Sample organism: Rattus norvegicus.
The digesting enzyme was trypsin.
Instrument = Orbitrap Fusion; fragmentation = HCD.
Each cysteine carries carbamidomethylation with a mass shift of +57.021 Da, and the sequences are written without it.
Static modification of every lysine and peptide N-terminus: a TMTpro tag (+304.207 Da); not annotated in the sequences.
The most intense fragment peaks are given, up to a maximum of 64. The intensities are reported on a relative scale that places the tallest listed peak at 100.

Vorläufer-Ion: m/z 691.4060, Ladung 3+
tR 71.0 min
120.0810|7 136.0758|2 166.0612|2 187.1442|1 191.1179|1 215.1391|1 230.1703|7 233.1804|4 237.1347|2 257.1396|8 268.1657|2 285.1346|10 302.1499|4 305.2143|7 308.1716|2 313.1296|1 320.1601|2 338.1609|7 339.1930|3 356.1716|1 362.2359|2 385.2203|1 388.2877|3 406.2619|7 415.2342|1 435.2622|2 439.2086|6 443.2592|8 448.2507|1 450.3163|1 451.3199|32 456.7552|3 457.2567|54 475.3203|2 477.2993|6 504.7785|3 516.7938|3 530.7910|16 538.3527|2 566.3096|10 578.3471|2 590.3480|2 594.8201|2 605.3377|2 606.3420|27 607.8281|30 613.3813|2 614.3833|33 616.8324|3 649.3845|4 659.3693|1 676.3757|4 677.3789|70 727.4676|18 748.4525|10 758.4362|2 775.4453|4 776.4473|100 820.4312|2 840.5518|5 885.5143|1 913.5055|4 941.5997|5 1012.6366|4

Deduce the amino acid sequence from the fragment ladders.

Taking the precursor at m/z 691.4060 with its charge of 3+, we get a neutral mass of 2071.196 Da.

The y ions, taken from the C-terminus, build up from water plus a proton (19.018):
y1 451.3199: +432.3021 = K(+304.21)
y2 614.3833: +163.0634 = Y
y3 727.4676: +113.0843 = L/I
y4 840.5518: +113.0842 = L/I
y5 941.5997: +101.0479 = T
y6 1012.6366: +71.0369 = A
From the final y ion to the whole peptide (MH+): 1059.57 = a gap of unknown composition

Series: b; read from: N-terminus; start: a proton (1.007):
b1 406.2619: +405.2546 = T with the terminal +304.21
b2 477.2993: +71.0374 = A
b3 606.3420: +129.0427 = E
b4 677.3789: +71.0369 = A
b5 776.4473: +99.0684 = V
b6 913.5055: +137.0582 = H

b 913.5055 plus y 1012.6366 differs from the neutral mass plus two protons by 147.07 = F

Answer: the peptide is TAEAVHFATLLYK, with calculated mass 2071.196 Da. These steps cannot tell L from I.

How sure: 0.99
Identified fragments: b5 776.4473, b4 677.3789, b6^2+ 457.2567, y2 614.3833, y1 451.3199, b9-H2O^2+ 607.8281, b3 606.3420, y3 727.4676, b7^2+ 530.7910, a5 748.4525, internal HF 285.1346, b8^2+ 566.3096, internal HF-CO 257.1396, b1 406.2619, cleaved tag 305.2143, imm(F) 120.0810, b2 477.2993, y5 941.5997, y4 840.5518, internal FAT-H2O 302.1499, a4 649.3845, y6 1012.6366, b6 913.5055, b9^2+ 616.8324, a3 578.3471, internal FAT 320.1601, imm(Y) 136.0758, internal VH 237.1347, b5-H2O 758.4362, internal AVH 308.1716, b6-H2O^2+ 448.2507, b4-H2O 659.3693, internal TL 215.1391, internal HFA 356.1716, internal TL-CO 187.1442, a6 885.5143